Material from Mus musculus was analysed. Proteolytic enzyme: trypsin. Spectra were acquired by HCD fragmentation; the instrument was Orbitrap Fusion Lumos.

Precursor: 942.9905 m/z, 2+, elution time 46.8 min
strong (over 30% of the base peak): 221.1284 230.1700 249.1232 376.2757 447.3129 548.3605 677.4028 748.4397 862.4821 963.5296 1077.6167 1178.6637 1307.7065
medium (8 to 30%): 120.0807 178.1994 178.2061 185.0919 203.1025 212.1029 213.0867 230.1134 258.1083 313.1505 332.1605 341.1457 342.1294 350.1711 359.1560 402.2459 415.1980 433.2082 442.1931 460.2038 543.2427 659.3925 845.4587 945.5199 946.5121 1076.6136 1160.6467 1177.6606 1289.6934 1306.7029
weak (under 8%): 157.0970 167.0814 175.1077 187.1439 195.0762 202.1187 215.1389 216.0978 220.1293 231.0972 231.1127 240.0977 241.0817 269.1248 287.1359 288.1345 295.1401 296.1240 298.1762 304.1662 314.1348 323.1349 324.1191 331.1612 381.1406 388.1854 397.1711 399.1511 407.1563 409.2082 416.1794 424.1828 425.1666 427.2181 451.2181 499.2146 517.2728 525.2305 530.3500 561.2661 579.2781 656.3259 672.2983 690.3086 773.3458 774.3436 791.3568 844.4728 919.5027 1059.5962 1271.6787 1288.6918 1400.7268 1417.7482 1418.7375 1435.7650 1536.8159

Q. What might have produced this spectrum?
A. TFTTQETITNAETAK[TMT6plex]
Match confidence: 99%
Could also be: nothing close

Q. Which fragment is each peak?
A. 963.5296 (y7) | 221.1284 (a2) | 548.3605 (y3) | 376.2757 (y1) | 447.3129 (y2) | 748.4397 (y5) | 677.4028 (y4) | 249.1232 (b2) | 862.4821 (y6) | 230.1700 (tag ion) | 1177.6606 (y9) | 230.1134 (int TQ) | 185.0919 (int TT-H2O) | 1076.6136 (y8) | 332.1605 (b3-H2O) | 341.1457 (int TQE-H2O) | 359.1560 (int TQE) | 258.1083 (int QE) | 120.0807 (immonium F) | 1306.7029 (y10) | 433.2082 (b4-H2O) | 946.5121 (y7-NH3) | 350.1711 (b3) | 313.1505 (int TTQ-H2O) | 659.3925 (y4-H2O) | 845.4587 (y6-NH3) | 212.1029 (int TQ-H2O) | 945.5199 (y7-H2O) | 203.1025 (int TT) | 460.2038 (int TTQE) | 213.0867 (int ET-H2O) | 331.1612 (int TTQ) | 231.1127 (b2-H2O) | 216.0978 (int TN) | 1288.6918 (y10-H2O) | 1059.5962 (y8-NH3) | 791.3568 (b7-H2O) | 287.1359 (int TNA) | 416.1794 (int TNAE) | 175.1077 (int TT-CO) | 269.1248 (int TNA-H2O) | 690.3086 (b6-H2O) | 240.0977 (int QE-H2O) | 1417.7482 (y11-NH3) | 561.2661 (b5-H2O) | 187.1439 (int TI-CO) | 844.4728 (y6-H2O) | 215.1389 (int TI) | 231.0972 (int ET) | 530.3500 (y3-H2O) | 579.2781 (b5) | 202.1187 (int TQ-CO) | 451.2181 (b4)

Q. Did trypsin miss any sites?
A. No site was missed.

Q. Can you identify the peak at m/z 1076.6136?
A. The ion y8 gives the peak at m/z 1076.6136; it corresponds to the last 8 residues (ITNAETAK), charge 1+.

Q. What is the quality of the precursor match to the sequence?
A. The m/z should be 942.9912 in theory, so the error is -0.8 ppm.